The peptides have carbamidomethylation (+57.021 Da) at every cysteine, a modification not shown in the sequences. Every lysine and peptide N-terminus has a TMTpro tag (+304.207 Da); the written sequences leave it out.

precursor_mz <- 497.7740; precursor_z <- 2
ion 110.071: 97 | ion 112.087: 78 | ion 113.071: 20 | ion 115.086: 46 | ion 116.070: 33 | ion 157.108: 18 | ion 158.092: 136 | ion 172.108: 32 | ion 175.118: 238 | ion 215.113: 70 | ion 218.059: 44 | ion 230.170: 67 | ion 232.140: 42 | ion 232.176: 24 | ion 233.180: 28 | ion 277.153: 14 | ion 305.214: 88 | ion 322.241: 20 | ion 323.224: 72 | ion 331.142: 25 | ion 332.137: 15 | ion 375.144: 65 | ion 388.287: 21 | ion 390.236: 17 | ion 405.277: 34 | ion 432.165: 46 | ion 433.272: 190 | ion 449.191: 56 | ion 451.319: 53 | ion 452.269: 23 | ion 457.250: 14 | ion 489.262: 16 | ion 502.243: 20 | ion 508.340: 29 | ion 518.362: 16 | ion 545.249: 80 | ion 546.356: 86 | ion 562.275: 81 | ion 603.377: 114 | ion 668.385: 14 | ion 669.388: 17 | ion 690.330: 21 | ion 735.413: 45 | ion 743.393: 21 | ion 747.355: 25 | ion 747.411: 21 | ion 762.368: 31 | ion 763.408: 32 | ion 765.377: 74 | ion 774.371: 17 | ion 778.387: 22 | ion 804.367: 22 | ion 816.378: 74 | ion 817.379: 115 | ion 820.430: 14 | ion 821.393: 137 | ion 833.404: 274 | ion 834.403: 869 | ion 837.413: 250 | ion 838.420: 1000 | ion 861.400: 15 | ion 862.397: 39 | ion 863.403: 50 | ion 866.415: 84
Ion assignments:
112.09 imm. R-17
157.11 y1-18
158.09 y1-17
175.12 y1
305.21 whole tag
375.14 y3-17
405.28 a2
433.27 b2
489.26 parent-17^2
545.25 y5-17
562.28 y5
603.38 b4
820.43 b6
Peptide call: AGVAGCR, 0.45; alternatively AGVACGR, 0.20; alternatively anything else, 0.35
Two adjacent residues could be the other way round.

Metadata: The sample was prepared from Homo sapiens. Peptides were generated by digestion with trypsin. Instrument = Orbitrap Exploris 480; fragmentation = HCD.